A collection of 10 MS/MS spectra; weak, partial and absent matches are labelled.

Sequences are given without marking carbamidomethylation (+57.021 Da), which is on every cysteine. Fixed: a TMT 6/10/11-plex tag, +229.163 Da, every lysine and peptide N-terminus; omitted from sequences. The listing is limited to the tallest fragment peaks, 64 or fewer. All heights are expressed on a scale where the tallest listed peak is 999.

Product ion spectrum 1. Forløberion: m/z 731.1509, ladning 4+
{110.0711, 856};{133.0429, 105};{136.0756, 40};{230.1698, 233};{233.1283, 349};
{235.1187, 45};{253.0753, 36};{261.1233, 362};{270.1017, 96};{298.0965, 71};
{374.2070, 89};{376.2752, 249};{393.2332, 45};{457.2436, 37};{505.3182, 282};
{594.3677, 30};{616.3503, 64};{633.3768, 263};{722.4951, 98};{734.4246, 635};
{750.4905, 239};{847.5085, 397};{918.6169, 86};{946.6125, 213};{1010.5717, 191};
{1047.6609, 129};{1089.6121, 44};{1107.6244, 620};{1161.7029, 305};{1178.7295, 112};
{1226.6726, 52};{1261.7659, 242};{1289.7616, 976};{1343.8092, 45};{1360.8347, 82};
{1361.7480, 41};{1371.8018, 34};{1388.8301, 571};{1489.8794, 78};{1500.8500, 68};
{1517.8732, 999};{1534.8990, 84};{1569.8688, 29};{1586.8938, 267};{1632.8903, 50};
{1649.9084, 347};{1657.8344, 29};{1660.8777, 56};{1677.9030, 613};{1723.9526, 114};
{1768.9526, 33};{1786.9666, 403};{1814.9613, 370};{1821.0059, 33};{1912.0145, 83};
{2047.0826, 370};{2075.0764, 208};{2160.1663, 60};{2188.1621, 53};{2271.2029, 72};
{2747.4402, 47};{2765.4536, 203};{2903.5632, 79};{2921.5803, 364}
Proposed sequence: YKPVTNQVECHPYLTQEK (0.99)
Explained intensity: 91% | Neutral mass: 2920.574 Da
Assignments:
imm H: 110.0711
imm C(cam): 133.0429
imm Y: 136.0756
cleaved tag: 230.1698
int PY-CO: 233.1283
int HP: 235.1187
int PY: 261.1233
int CH-CO: 270.1017
int CH: 298.0965
int PYL: 374.2070
y1: 376.2752
b1: 393.2332
y2: 505.3182
y3-NH3: 616.3503
y3: 633.3768
a2: 722.4951
y4: 734.4246
b2: 750.4905
y5: 847.5085
a4: 918.6169
b4: 946.6125
y6: 1010.5717
b5: 1047.6609
y7-H2O: 1089.6121
y7: 1107.6244
b6: 1161.7029
y8-H2O: 1226.6726
a7: 1261.7659
b7: 1289.7616
a8: 1360.8347
b8-NH3: 1371.8018
b8: 1388.8301
a9: 1489.8794
b9-NH3: 1500.8500
b9: 1517.8732
a10: 1649.9084
b10-NH3: 1660.8777
b10: 1677.9030
a11: 1786.9666
b11: 1814.9613
b12: 1912.0145
a13: 2047.0826
b13: 2075.0764
a14: 2160.1663
b14: 2188.1621
b15-H2O: 2271.2029
prec: 2921.5803

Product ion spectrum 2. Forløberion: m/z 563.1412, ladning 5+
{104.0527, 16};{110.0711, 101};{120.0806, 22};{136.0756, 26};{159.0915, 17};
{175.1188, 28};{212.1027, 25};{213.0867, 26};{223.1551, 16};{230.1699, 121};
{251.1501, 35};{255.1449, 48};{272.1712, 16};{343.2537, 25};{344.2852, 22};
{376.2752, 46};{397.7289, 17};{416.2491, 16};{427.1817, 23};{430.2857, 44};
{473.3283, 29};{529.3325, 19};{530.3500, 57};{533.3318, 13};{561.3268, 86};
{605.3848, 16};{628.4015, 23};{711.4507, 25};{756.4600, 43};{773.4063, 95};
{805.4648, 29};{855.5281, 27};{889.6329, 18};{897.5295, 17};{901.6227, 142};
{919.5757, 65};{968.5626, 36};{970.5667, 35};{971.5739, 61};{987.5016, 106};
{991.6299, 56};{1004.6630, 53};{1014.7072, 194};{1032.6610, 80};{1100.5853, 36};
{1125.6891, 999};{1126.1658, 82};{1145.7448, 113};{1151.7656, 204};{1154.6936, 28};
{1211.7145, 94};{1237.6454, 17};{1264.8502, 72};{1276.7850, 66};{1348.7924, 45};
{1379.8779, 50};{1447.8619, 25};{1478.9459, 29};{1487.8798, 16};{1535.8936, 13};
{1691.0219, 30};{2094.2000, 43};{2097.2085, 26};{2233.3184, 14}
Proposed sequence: FKGQILMPNIGYGSNKK (0.99)
Explained intensity: 20% | Protein's organism: Homo sapiens | Neutral mass: 2810.670 Da
Assignments:
imm M: 104.0527
imm F: 120.0806
imm Y: 136.0756
cleaved tag: 230.1699
y1: 376.2752
b4: 919.5757
y5: 991.6299
a5: 1004.6630
b5: 1032.6610
b6: 1145.7448
y6: 1154.6936
y7: 1211.7145
b7: 1276.7850
b9: 1487.8798
y10: 1535.8936

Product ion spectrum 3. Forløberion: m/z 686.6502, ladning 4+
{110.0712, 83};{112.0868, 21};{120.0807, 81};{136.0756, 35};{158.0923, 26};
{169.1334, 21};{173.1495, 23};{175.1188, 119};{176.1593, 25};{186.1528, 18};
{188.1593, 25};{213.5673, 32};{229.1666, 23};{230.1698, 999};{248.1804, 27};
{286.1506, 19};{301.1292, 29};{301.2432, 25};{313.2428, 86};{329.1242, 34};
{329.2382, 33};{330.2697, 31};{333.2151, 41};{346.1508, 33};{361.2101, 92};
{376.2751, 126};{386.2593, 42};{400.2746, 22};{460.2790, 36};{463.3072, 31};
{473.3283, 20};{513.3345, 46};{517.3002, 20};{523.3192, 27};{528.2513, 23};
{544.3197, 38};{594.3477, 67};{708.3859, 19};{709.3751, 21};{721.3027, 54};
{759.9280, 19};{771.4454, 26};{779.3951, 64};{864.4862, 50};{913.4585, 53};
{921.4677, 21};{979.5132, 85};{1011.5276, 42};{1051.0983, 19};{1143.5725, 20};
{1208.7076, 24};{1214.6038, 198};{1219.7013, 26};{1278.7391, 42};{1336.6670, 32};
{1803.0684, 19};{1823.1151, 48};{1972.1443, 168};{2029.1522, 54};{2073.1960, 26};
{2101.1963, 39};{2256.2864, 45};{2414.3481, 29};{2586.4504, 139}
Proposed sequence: VAMGAFDKTRPVVAAGAVGLAQR (0.90)
Explained intensity: 42% | Protein's organism: Homo sapiens | Neutral mass: 2742.572 Da
Assignments:
imm R-NH3: 112.0868
imm F: 120.0807
y1-NH3: 158.0923
y1: 175.1188
cleaved tag: 230.1698
y2-NH3: 286.1506
a1: 301.2432
b1: 329.2382
b2: 400.2746
y5: 544.3197
b10-NH3^2: 759.9280
y8: 771.4454
b7: 921.4677
b17^2: 1051.0983
y13: 1208.7076
y16: 1823.1151
a17: 2073.1960
b17: 2101.1963

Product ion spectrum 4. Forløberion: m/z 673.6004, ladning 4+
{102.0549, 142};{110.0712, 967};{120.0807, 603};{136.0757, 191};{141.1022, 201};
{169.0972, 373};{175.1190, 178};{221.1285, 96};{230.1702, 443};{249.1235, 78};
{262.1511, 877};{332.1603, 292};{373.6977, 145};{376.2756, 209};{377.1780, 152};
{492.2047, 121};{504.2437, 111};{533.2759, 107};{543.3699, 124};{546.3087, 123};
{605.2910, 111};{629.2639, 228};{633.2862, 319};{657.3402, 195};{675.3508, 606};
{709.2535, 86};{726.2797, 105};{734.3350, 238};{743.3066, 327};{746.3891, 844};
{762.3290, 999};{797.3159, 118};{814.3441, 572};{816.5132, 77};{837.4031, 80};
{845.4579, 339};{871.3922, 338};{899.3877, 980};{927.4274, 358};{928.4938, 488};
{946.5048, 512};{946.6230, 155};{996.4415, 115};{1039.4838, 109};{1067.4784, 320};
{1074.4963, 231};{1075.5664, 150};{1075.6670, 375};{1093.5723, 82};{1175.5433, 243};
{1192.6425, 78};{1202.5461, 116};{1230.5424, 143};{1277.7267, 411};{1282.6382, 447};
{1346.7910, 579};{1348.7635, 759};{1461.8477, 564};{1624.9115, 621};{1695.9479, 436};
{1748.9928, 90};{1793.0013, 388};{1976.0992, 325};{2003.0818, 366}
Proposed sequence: CNEEHPAYLASDEITTVRK (0.99)
Explained intensity: 51% | Protein's organism: Homo sapiens | Neutral mass: 2690.372 Da
Assignments:
imm E: 102.0549
imm H: 110.0712
imm Y: 136.0757
int PA-CO: 141.1022
int PA: 169.0972
cleaved tag: 230.1702
int PAY: 332.1603
y1: 376.2756
b2: 504.2437
a3: 605.2910
b3: 633.2862
a4: 734.3350
b4: 762.3290
y5-NH3: 816.5132
a5: 871.3922
b5: 899.3877
y6: 946.6230
b6: 996.4415
a7: 1039.4838
b7: 1067.4784
y7: 1075.6670
a8: 1202.5461
b8: 1230.5424
y9: 1277.7267
y10: 1348.7635
y11: 1461.8477
y12: 1624.9115
y13: 1695.9479
y14: 1793.0013

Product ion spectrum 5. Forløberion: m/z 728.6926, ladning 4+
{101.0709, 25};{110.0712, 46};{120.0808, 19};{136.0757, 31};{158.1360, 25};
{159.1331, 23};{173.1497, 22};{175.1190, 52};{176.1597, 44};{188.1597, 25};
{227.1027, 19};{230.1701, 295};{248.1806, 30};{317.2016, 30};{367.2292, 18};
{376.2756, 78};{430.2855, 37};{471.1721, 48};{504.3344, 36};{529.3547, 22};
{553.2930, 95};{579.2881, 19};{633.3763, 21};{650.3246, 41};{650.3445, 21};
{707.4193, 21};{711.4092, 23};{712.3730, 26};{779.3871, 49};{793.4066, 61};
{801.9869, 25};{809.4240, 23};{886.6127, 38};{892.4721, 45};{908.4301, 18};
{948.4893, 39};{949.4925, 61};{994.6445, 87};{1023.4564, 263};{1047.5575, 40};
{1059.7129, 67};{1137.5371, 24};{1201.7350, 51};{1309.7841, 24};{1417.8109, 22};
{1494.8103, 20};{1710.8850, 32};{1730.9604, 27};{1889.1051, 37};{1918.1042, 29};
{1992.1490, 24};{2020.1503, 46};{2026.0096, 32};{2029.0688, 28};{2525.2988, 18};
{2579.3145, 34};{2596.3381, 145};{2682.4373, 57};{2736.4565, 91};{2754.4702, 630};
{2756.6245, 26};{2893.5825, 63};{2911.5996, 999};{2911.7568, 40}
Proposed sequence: KKDEISVDSLDFNKK (0.90)
Explained intensity: 15% | Protein's organism: Homo sapiens | Neutral mass: 2910.741 Da
Assignments:
imm F: 120.0808
cleaved tag: 230.1701
y1: 376.2756
b8^2: 801.9869
y4: 994.6445
b3: 1059.7129
y7: 1309.7841
b11: 1918.1042
prec: 2911.7568

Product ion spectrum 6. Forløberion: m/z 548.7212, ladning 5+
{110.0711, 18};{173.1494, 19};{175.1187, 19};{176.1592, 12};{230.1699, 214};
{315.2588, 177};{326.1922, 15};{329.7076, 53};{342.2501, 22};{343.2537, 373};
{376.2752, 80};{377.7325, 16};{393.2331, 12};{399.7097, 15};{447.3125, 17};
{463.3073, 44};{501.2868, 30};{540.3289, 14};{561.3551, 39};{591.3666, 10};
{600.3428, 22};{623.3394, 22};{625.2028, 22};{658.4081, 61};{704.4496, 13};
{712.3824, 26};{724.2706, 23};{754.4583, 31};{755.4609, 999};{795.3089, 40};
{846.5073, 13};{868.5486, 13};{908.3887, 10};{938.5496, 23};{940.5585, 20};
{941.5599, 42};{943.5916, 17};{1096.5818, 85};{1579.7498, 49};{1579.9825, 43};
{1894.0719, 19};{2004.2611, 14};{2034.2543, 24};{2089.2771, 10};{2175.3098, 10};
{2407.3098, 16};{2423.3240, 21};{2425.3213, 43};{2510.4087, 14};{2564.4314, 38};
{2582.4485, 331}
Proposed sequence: KGSDEKKAASLGSSQSSR (0.60)
Neutral mass: 2738.570 Da
Assignments:
y1: 175.1187
cleaved tag: 230.1699
b4: 846.5073
y14-H2O^2: 938.5496
y14: 1894.0719
b12: 2089.2771

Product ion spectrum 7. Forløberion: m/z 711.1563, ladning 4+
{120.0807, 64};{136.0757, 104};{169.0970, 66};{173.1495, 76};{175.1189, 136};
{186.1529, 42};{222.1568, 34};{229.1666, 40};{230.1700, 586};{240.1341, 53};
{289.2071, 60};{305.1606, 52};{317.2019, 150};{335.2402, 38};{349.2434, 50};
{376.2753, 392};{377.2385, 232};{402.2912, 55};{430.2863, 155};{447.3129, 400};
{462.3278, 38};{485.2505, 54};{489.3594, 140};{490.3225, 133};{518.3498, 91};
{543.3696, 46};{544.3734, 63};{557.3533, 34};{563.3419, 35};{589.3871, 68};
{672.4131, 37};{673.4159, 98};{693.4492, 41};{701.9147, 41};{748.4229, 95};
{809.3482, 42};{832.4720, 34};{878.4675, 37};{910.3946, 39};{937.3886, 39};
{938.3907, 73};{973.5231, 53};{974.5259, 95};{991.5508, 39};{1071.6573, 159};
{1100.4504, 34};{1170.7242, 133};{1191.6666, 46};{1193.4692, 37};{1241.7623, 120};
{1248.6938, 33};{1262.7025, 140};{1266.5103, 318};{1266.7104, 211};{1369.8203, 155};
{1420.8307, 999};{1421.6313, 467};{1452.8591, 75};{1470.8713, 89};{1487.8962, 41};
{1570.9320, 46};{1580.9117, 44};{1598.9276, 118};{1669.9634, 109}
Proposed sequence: GGAGKLEVAQTQAPAATGGEAAAK (0.99)
Explained intensity: 37% | Protein's organism: Homo sapiens | Neutral mass: 2840.596 Da
Assignments:
cleaved tag: 230.1700
int APA: 240.1341
y1: 376.2753
y2-NH3: 430.2863
y2: 447.3129
y3: 518.3498
y4: 589.3871
y7: 832.4720
b7: 1071.6573
b8: 1170.7242
b9: 1241.7623
b10: 1369.8203
b11-H2O: 1452.8591
b11: 1470.8713
a12: 1570.9320
b12-H2O: 1580.9117
b12: 1598.9276
b13: 1669.9634

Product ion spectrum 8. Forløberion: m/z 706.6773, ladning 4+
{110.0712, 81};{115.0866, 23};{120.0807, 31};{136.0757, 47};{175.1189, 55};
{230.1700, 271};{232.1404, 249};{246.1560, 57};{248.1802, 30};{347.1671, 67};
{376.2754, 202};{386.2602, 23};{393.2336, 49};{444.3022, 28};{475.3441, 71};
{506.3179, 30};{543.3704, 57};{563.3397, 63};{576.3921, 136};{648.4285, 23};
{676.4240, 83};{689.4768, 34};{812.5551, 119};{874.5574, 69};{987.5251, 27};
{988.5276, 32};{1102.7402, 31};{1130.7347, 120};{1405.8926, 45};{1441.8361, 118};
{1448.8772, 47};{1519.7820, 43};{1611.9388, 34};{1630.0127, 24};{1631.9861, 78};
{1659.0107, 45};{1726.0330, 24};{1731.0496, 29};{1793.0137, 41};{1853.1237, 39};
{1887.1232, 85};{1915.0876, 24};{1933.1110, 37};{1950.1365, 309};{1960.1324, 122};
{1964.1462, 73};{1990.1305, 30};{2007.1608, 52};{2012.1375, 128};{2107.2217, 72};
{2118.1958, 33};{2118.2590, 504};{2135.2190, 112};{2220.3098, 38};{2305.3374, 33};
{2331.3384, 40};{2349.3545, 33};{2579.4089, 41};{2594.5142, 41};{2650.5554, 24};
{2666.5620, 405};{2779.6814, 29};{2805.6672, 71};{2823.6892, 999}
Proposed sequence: TIVIRPPFLRPEVSDGQITVK (0.99)
Explained intensity: 51% | Protein's organism: Homo sapiens | Neutral mass: 2822.680 Da
Assignments:
imm F: 120.0807
cleaved tag: 230.1700
y1: 376.2754
b2: 444.3022
y2: 475.3441
b3: 543.3704
y3: 576.3921
y4: 689.4768
b5: 812.5551
y6: 874.5574
b10-NH3: 1405.8926
b12-NH3: 1631.9861
b13-NH3: 1731.0496
y15: 1915.0876
b15-NH3: 1933.1110
b15: 1950.1365
b16-NH3: 1990.1305
b16: 2007.1608
y16: 2012.1375
a17: 2107.2217
b17-NH3: 2118.1958
b17: 2135.2190
b19-H2O: 2331.3384
b19: 2349.3545
prec: 2823.6892

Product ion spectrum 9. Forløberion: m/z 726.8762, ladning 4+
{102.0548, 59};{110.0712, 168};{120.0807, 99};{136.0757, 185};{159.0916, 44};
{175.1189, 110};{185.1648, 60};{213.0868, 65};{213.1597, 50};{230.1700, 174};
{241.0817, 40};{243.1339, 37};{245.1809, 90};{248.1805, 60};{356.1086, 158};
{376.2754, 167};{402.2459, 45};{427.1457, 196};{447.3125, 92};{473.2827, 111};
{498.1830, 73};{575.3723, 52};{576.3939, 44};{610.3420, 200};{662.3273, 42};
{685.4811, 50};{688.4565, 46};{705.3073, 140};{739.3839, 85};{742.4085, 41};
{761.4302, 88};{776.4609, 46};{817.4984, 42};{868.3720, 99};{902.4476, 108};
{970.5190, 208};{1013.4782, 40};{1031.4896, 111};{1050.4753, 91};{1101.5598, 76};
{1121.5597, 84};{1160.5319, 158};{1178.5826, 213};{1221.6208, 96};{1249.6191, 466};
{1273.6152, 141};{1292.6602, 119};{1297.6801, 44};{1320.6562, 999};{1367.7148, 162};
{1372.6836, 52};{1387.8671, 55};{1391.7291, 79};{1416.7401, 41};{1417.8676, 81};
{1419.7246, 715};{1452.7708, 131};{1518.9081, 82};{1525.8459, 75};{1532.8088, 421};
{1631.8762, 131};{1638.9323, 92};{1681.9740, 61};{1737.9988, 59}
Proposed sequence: RDGFVMGEGAAVLVLEEYEHAVQR (0.99)
Explained intensity: 64% | Protein's organism: Homo sapiens | Neutral mass: 2903.476 Da
Assignments:
imm E: 102.0548
imm H: 110.0712
imm F: 120.0807
imm Y: 136.0757
y1: 175.1189
int VL-CO: 185.1648
int VL: 213.1597
cleaved tag: 230.1700
int LE: 243.1339
y3: 402.2459
y4: 473.2827
y5: 610.3420
y6: 739.3839
y7: 902.4476
y8-H2O: 1013.4782
y8: 1031.4896
b8: 1121.5597
y9: 1160.5319
b9: 1178.5826
a10: 1221.6208
b10: 1249.6191
y10: 1273.6152
b22-H2O^2: 1292.6602
b11: 1320.6562
y11: 1372.6836
a12: 1391.7291
b12: 1419.7246
b13: 1532.8088
b14: 1631.8762

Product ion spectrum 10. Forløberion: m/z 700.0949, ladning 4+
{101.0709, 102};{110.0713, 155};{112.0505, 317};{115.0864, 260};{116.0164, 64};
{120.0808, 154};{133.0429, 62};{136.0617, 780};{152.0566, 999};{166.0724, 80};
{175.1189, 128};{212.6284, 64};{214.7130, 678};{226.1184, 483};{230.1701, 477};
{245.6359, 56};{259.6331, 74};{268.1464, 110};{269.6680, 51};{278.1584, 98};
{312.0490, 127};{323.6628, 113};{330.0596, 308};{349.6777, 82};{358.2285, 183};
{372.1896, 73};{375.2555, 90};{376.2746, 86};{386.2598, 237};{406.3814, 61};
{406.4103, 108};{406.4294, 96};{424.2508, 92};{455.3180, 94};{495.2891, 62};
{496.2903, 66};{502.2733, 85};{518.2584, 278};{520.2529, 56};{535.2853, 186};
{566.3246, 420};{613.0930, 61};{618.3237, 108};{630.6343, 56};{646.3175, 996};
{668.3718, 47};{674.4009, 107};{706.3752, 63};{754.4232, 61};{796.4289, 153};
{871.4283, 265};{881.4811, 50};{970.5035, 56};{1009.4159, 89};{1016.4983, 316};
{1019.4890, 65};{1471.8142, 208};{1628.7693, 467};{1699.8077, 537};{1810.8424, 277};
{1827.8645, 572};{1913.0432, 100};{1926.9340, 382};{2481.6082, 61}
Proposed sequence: QCQPQVQAFKDCMSEQQAR (0.99)
Explained intensity: 40% | Protein's organism: Homo sapiens | Neutral mass: 2796.350 Da
Assignments:
imm Q: 101.0709
imm F: 120.0808
imm C(cam): 133.0429
y1: 175.1189
cleaved tag: 230.1701
b1: 358.2285
y4: 502.2733
b2: 518.2584
a3: 618.3237
b3: 646.3175
b5: 871.4283
b6: 970.5035
y8: 1009.4159
y15-NH3^2: 1019.4890
y11: 1628.7693
y12: 1699.8077
y13-NH3: 1810.8424
y13: 1827.8645
y14: 1926.9340

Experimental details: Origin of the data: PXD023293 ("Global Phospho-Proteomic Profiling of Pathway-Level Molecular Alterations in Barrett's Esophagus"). Species: Homo sapiens. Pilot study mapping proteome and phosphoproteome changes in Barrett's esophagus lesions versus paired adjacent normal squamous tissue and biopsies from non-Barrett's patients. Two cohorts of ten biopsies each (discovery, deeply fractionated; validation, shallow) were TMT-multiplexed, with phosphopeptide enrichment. The digestion used trypsin. Measured on Q Exactive HF-X. These are deconvoluted peaks, so an ion of higher charge, the precursor included, can appear at its 1+ m/z.